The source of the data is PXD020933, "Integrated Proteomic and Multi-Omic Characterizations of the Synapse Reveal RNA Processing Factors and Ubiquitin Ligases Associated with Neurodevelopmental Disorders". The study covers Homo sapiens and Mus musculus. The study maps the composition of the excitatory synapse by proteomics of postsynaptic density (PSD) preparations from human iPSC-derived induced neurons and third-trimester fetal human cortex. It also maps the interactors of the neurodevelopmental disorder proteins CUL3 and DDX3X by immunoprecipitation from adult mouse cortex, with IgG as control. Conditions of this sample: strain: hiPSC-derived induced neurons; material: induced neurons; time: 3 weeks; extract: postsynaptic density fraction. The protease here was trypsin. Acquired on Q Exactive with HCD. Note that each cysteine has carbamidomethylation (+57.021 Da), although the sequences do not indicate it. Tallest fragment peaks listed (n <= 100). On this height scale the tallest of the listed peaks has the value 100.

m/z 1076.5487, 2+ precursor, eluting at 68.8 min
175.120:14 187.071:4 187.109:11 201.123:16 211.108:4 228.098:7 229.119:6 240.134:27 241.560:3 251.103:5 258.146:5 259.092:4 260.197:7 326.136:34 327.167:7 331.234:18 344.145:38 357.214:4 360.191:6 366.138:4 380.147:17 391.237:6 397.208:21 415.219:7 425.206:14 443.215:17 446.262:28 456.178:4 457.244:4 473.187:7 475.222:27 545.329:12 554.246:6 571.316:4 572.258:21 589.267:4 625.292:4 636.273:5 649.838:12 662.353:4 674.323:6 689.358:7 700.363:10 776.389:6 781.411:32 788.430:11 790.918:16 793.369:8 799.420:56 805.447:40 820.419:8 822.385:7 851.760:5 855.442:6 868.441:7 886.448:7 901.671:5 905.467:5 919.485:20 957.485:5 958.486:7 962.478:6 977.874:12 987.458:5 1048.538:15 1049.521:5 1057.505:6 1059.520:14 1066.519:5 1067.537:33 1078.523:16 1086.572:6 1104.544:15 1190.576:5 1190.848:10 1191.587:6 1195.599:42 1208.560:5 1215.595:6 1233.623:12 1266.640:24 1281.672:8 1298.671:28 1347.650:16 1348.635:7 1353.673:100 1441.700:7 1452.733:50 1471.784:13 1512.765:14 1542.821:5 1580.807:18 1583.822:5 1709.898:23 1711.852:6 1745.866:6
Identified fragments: internal DA at 187.071 | internal VS at 187.109 | a2 at 201.123 | b2-H2O at 211.108 | b2 at 229.119 | internal EK-H2O at 240.134 | internal EK at 258.146 | y2 at 260.197 | b3-H2O at 326.136 | y3 at 331.234 | b3 at 344.145 | internal VEK at 357.214 | internal PYV at 360.191 | a4 at 415.219 | b4-H2O at 425.206 | b4 at 443.215 | y4 at 446.262 | internal PYVD at 475.222 | y5 at 545.329 | b5-H2O at 554.246 | b5 at 572.258 | b12^2 at 674.323 | b6 at 700.363 | b7-H2O at 781.411 | y7-NH3 at 788.430 | y14^2 at 790.918 | b7 at 799.420 | y7 at 805.447 | y15^2 at 855.442 | b8-H2O at 868.441 | b8 at 886.448 | y8 at 919.485 | b9 at 957.485 | b9 isotope at 958.486 | y17^2 at 962.478 | y9 at 1048.538 | precursor-H2O^2 at 1067.537 | b10 at 1104.544 | y10 at 1195.599 | b11-H2O at 1215.595 | b11 at 1233.623 | y11 at 1266.640 | b12 at 1347.650 | y12 at 1353.673 | y13 at 1452.733 | y14 at 1580.807 | y15 at 1709.898
Suggested sequence: EVDVEKVSAFENPYVDAIK [confident, 99%]
Mods: none
Elemental formula: C97H150N22O33
Share of listed intensity explained: 70%